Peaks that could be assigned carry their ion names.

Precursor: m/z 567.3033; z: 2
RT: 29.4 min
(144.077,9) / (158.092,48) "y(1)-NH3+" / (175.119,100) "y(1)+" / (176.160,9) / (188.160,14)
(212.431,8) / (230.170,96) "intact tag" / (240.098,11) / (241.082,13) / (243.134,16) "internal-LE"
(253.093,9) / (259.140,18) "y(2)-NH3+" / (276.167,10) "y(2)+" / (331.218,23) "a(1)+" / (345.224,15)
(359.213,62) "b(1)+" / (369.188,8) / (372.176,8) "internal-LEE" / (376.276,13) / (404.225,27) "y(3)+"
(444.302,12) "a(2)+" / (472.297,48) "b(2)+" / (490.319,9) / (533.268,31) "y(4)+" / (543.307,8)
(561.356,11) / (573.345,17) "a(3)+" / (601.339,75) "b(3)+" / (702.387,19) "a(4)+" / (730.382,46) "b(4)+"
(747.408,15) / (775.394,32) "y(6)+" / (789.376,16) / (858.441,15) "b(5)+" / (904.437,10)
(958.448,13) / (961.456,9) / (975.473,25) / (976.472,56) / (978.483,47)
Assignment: [TMT6plex]-ELEEQTR (99%)
Mods: a TMT 6/10/11-plex tag on the N-terminus | Precursor mass error: -0.6 ppm | Order not fixed by the main ion series: none

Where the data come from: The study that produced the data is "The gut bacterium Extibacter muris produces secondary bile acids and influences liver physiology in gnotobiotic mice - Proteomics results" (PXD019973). The sample material stems from Mus musculus. Sample conditions: material: liver. The digest was prepared with trypsin. Spectra were acquired on Q Exactive HF.